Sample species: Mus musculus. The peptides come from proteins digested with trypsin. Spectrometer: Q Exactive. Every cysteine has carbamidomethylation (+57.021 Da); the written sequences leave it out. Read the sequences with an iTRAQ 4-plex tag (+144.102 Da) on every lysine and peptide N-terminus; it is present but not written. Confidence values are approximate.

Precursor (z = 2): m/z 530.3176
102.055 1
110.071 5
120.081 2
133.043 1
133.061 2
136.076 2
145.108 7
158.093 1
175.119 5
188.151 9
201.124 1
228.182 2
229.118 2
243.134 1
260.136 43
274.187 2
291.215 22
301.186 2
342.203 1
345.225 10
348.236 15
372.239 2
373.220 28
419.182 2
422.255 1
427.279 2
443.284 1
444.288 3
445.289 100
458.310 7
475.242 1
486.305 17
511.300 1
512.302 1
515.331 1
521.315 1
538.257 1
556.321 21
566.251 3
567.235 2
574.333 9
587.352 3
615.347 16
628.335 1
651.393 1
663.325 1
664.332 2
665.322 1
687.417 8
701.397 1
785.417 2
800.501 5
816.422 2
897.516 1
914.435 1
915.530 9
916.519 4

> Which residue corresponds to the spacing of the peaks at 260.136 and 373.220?
The spacing of 113.084 matches leucine or isoleucine (L/I), whose residue mass is 113.084.

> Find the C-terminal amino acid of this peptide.
It is lysine (K).

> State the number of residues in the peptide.
7 residues long.

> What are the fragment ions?
m/z 291.215: y1
m/z 348.236: y2
m/z 445.289: y3
m/z 574.333: y4
m/z 687.417: y5
m/z 800.501: y6
m/z 260.136: b1
m/z 373.220: b2
m/z 486.305: b3
m/z 615.347: b4
m/z 274.187: y1-NH3
m/z 427.279: y3-H2O
m/z 556.321: y4-H2O
m/z 345.225: a2
m/z 458.310: a3
m/z 587.352: a4
m/z 521.315: parent-H2O 2+
m/z 243.134: int. LE
m/z 102.055: immonium E
m/z 145.108: intact tag

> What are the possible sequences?
DILEPGK (very strong, 99%)

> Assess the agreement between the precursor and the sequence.
The mass error is -0.8 ppm, as the calculated m/z is 530.3180.